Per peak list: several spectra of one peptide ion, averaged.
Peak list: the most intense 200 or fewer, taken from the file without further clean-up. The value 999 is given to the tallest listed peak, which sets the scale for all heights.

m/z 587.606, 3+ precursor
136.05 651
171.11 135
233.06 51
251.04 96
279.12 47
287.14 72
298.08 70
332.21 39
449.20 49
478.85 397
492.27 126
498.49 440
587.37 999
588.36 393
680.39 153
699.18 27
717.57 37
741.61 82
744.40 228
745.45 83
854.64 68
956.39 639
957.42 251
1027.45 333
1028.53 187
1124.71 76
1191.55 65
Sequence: GEVVWYAPDHDYGPR
Confidence: probable, 90%
Modifications: none | Formula: C81H109N21O24 | Calculated monoisotopic mass: 1759.7954 Da | Intensity explained: 50% | Bond coverage: 5 of 14 | From protein: Lipid A biosynthesis lauroyltransferase (lpxL, P0ACV0) | Position in protein: 192-206 | Order not shown by the fragments: G1-Y6, H10-D11, Y12-R15
Labelled peaks:
136.05	Y immonium
956.39	y8
478.85	y8(2+)
1027.45	y9
957.42	y8 isotope
744.40	y6
1028.53	y9 isotope
492.27	y4
287.14	y7(3+)

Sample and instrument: Species: Escherichia coli. Precursor fragmentation: HCD. Expect fragment mass errors of up to 0.5 m/z.